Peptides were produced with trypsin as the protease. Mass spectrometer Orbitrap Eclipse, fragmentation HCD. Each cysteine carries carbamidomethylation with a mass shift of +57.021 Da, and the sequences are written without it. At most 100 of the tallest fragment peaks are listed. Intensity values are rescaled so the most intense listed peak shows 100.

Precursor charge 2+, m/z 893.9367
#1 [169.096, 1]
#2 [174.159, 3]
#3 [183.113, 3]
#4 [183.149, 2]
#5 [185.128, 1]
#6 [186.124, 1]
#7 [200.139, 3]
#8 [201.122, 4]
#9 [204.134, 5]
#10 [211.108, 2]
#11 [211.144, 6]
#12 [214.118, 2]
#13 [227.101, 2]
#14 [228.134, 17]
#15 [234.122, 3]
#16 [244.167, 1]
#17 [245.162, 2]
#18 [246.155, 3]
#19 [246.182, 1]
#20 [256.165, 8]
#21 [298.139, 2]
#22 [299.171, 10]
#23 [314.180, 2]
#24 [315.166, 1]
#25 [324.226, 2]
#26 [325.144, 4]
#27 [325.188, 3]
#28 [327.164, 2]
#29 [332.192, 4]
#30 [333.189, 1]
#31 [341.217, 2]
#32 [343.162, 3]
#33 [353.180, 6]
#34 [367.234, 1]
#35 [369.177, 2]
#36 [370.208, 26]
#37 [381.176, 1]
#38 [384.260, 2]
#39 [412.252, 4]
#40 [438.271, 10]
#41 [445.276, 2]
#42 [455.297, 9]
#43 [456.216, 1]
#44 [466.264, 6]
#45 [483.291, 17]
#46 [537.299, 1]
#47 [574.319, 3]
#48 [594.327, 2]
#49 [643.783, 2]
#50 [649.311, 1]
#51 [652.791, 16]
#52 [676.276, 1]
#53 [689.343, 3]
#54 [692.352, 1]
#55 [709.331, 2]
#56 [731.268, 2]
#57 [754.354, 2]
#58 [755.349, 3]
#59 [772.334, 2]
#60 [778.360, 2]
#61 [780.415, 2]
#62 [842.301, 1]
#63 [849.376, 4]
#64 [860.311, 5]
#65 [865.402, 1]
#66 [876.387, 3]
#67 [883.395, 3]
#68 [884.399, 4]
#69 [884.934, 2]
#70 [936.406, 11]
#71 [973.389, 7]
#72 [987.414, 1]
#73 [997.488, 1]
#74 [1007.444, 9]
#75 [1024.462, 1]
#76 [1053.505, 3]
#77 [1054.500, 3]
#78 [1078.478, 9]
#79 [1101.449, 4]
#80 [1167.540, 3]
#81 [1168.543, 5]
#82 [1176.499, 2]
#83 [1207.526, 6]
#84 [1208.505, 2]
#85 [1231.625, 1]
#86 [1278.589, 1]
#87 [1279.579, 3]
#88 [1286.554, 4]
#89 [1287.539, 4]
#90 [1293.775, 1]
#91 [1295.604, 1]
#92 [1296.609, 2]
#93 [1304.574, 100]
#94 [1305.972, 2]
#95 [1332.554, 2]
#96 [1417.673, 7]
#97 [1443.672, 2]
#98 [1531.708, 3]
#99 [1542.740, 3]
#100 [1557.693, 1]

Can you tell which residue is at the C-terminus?
Lysine [K].

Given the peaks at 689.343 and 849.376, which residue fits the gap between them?
The observed gap, 160.033, agrees with the residue mass of cysteine (C) with carbamidomethylation, 160.031.

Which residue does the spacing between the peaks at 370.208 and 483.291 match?
It works out to 113.083, which fits leucine or isoleucine (L/I) (residue mass 113.084).

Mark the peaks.
- y(2) +GK, 204.13
- y(3) +Q, 332.19
- y(4) +I, 445.28
- y(5) +E, 574.32
- y(6) +D, 689.34
- y(7) +C, 849.38
- y(8) +S, 936.41
- y(9) +A, 1007.44
- y(10) +A, 1078.48
- y(11) +E, 1207.53
- y(12) +P, 1304.57
- y(12)^2+, 652.79
- y(13)^2+ +L, 709.33
- y(14) +N, 1531.71
- b(3) +AAL, 256.17
- b(4) +N, 370.21
- b(5) +L, 483.29
- b(8) +PEA, 780.42
- y(2)-H2O, 186.12
- y(3)-H2O, 314.18
- y(3)-NH3, 315.17
- y(12)-H2O, 1286.55
- y(12)-NH3, 1287.54
- y(12)-H2O^2+, 643.78
- b(4)-NH3, 353.18
- b(5)-NH3, 466.26
- a(5), 455.30
- p-H2O^2+, 884.93
- int. LP-CO, 183.15
- int. AL, 185.13
- int. LN-CO, 200.14
- int. LP, 211.14
- int. PE, 227.10
- int. LN, 228.13
- int. PEA, 298.14
- int. ALN, 299.17
- int. NLP, 325.19
- int. LNL, 341.22
- int. PEAA, 369.18
- int. ALNL, 412.25
- int. LNLP, 438.27

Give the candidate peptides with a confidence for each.
AALNLPEAASCDEIQGK
Certainty: high

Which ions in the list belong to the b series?
b3, b4, b5 and b8.

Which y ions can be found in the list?
y2, y3, y4, y5, y6, y7, y8, y9, y10, y11, y12, y13 and y14.